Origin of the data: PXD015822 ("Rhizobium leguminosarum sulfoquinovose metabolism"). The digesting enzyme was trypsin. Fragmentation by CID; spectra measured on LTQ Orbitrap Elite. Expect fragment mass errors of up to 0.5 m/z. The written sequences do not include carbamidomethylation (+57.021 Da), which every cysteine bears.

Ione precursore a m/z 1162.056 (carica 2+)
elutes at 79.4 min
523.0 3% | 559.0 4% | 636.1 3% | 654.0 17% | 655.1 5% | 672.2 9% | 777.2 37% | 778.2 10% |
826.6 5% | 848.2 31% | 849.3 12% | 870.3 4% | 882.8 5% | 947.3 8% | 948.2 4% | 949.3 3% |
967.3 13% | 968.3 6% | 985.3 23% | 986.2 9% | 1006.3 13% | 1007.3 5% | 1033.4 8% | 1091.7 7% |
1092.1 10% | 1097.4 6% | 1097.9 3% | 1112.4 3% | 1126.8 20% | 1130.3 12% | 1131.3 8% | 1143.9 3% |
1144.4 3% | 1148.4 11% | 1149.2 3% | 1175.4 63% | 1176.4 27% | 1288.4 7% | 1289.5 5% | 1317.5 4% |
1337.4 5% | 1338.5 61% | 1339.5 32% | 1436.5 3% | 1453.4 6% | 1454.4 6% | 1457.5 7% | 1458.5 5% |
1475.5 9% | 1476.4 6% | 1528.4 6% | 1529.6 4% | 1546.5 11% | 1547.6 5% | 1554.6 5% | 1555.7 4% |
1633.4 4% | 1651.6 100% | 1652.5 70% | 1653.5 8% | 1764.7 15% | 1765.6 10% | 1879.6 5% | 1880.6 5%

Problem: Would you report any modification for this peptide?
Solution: No.

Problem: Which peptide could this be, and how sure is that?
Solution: {"EKWDLPTDYPMVAPAYAEAR": "99%"}

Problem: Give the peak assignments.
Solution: y7 (777.2); y8 (848.2); y9 (947.3); y11 (1175.4); y12 (1338.5); y13 (1453.4); y14 (1554.6); y15 (1651.6); y16 (1764.7); y16 2+ (882.8); y17 (1879.6); y18 2+ (1033.4); y19 2+ (1097.4); b4 (559.0); b5 (672.2); b7 (870.3); b8 (985.3); b9 (1148.4); b12 (1475.5); b13 (1546.5); y13-NH3 (1436.5); b5-H2O (654.0); b8-H2O (967.3); b9-H2O (1130.3); b12-H2O (1457.5); y7 isotope (778.2); y8 isotope (849.3); y9 isotope (948.2); b8 isotope (986.2); b9 isotope (1149.2); y11 isotope (1176.4); y12 isotope (1339.5); y13 isotope (1454.4); b12 isotope (1476.4); b13 isotope (1547.6); y14 isotope (1555.7); y15 isotope (1652.5); y16 isotope (1765.6); y17 isotope (1880.6)